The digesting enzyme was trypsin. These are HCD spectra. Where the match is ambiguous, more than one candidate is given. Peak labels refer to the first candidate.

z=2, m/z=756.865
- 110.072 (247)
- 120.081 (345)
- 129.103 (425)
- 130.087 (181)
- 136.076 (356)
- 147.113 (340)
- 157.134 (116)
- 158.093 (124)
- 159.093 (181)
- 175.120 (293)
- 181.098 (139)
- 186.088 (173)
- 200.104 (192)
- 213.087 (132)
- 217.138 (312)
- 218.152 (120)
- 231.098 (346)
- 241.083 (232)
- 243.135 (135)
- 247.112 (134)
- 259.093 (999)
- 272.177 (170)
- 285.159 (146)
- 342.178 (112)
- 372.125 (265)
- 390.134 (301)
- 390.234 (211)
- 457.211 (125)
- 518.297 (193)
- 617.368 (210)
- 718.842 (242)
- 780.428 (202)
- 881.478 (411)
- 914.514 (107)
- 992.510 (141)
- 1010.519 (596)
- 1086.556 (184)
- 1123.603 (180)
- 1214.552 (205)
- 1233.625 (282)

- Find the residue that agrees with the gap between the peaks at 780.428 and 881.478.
  Measured gap 101.050 versus residue mass 101.048: a match to threonine (T).

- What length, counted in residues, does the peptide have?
  13 residues long.

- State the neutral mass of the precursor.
  1511.715 Da, found by subtracting 1.00728 from the m/z and multiplying the difference by 2.

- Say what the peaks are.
  147.113 [y1]; 218.152 [y2]; 390.234 [y4]; 518.297 [y5]; 617.368 [y6]; 780.428 [y7]; 881.478 [y8]; 1010.519 [y9]; 1123.603 [y10]; 259.093 [b2]; 390.134 [b3]; 129.103 [y1-H2O]; 130.087 [y1-NH3]; 992.510 [y9-H2O]; 241.083 [b2-H2O]; 372.125 [b3-H2O]; 231.098 [a2]; 243.135 [int(IE)]; 136.076 [Imm-Y]

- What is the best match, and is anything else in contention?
  1. EEMIETYVQTAAK (almost certain, 99%)

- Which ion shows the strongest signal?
  At m/z 259.093 the ion is b2, which denotes the first 2 residues (EE), charge 1+.